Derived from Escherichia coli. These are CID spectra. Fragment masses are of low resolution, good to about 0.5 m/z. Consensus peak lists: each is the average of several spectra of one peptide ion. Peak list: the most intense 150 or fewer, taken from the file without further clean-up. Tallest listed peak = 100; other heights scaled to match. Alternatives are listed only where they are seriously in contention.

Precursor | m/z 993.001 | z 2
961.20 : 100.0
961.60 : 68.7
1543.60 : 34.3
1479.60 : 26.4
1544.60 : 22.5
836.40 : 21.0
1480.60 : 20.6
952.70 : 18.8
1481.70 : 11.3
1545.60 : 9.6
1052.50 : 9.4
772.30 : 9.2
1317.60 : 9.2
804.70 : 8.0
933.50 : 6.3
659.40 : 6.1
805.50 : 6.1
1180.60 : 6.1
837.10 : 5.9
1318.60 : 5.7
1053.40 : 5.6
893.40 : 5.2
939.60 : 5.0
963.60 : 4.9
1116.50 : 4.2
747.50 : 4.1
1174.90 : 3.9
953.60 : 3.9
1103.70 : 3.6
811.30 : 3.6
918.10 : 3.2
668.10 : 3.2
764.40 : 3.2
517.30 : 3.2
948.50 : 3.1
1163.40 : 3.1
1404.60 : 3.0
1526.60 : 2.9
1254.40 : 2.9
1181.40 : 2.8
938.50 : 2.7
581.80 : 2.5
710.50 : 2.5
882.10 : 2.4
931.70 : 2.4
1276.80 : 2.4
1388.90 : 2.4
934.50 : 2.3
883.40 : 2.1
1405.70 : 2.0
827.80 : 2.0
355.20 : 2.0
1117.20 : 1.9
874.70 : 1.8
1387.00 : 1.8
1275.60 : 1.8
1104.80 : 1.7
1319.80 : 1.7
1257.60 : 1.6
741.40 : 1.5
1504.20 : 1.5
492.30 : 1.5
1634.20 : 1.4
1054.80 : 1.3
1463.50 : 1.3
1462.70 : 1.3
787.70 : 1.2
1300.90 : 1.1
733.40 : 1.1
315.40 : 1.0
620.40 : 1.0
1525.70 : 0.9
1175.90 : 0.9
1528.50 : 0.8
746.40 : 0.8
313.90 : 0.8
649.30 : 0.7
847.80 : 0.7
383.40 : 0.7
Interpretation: SLLKPEHQGLATEVM(+15.99)C(+57.02)R (99%)
Modified residues: oxidation on M15 and carbamidomethylation on C16
Elemental formula: C83H141N25O27S2
Calculated mass: 1983.9870 Da
Intensity explained: 30%
Organism: Escherichia coli
Residues whose order the peaks leave open: S1-L3, P5-E6, G9-L10, E13-R17
What each peak is:
710.50 → y5
811.30 → y6
1052.50 → y9
1180.60 → y10
1317.60 → y11
659.40 → y11^2+
1543.60 → y13
772.30 → y13^2+
836.40 → y14^2+
805.50 → b7
933.50 → b8
1103.70 → b10
581.80 → y10-H2O^2+
1526.60 → y13-NH3
934.50 → b8 13C
1053.40 → y9 13C
1104.80 → b10 13C
1181.40 → y10 13C
1318.60 → y11 13C
1544.60 → y13 13C